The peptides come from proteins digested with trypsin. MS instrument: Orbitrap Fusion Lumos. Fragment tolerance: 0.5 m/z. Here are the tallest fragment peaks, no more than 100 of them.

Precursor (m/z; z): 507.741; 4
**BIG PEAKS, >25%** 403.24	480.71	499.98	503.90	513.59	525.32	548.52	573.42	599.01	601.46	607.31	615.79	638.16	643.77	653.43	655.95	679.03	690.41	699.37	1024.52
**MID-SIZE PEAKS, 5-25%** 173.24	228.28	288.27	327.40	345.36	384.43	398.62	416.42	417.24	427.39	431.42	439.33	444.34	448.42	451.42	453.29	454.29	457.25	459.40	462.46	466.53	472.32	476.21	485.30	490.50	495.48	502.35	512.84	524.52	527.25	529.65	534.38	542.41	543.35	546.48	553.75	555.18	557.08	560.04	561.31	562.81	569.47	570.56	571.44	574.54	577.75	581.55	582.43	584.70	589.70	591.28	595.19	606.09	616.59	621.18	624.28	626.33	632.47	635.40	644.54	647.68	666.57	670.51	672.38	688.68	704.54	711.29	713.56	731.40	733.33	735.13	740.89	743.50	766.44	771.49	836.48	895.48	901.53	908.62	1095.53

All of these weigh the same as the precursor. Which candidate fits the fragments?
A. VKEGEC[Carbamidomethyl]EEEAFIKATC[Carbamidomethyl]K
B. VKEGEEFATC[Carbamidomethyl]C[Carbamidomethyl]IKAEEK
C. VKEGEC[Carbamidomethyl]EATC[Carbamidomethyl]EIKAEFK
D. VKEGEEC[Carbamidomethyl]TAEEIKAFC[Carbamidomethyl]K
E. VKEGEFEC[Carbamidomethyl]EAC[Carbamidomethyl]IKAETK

The peptide is VKEGEEC[Carbamidomethyl]TAEEIKAFC[Carbamidomethyl]K (D).

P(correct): 99%
Annotated peaks: y10++ = 599.01 | y9++ = 548.52 | y11++ = 679.03 | y16+++ = 643.77 | y5 = 653.43 | y4 = 525.32 | y8 = 1024.52 | y8++ = 512.84 | y12++ or b13-H2O++ = 743.50 | y7 = 895.48 | y6 = 766.44 | b6 = 672.38 | y9 = 1095.53 | b12++ = 688.68 | b2 = 228.28 | y14++ = 836.48